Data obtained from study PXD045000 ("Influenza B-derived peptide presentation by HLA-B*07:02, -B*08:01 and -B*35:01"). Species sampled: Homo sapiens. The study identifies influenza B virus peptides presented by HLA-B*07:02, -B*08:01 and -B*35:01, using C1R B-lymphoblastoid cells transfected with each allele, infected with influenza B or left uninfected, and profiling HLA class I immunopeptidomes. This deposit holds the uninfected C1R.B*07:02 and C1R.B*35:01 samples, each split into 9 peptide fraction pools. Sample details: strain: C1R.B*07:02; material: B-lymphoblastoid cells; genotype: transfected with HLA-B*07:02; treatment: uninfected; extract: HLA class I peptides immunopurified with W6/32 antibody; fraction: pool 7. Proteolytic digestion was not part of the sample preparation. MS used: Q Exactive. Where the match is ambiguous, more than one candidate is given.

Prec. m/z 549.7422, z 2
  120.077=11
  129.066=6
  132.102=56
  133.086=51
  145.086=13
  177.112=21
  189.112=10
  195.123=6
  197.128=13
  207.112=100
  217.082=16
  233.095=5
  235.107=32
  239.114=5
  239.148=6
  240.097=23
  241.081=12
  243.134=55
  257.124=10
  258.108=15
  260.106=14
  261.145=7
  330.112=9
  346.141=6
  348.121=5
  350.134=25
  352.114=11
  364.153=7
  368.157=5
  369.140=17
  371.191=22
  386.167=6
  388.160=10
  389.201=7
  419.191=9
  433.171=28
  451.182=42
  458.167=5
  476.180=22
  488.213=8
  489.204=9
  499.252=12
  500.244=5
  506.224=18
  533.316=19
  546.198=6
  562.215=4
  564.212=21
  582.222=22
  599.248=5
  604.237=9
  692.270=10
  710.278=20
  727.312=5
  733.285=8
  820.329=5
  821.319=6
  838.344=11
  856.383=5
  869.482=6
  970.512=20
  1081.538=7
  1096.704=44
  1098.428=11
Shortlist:
1. SFDTMQQEL (near certain)
PTMs: none
Elemental formula: C46H71N11O18S
Monoisotopic mass: 1097.4699 Da
Mass error: -0.1 ppm
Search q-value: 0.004
Protein: Eukaryotic translation initiation factor 3 subunit M (EIF3M, Q7L2H7)
Protein positions: 293-301
Neutral mass: 1097.470 Da
Residues the ladder does not order: S1-F2
Assignments: y1 = 132.102; y2 = 261.145; y3 = 389.201; b2 = 235.107; b3 = 350.134; b4 = 451.182; b5 = 582.222; b6 = 710.278; b7 = 838.344; y2-H2O = 243.134; y3-H2O = 371.191; y4-H2O = 499.252; b4-H2O = 433.171; b5-H2O = 564.212; b6-H2O = 692.270; b7-H2O = 820.329; b7-NH3 = 821.319; a2 = 207.112; int DT = 217.082; int TM = 233.095; int QE-H2O = 240.097; int QQ = 257.124; int QE = 258.108; int MQ = 260.106; int DTM-H2O = 330.112; int FDT-H2O = 346.141; int DTM = 348.121; int FDT = 364.153; int QQE-H2O = 368.157; int QQE = 386.167; int DTMQ = 476.180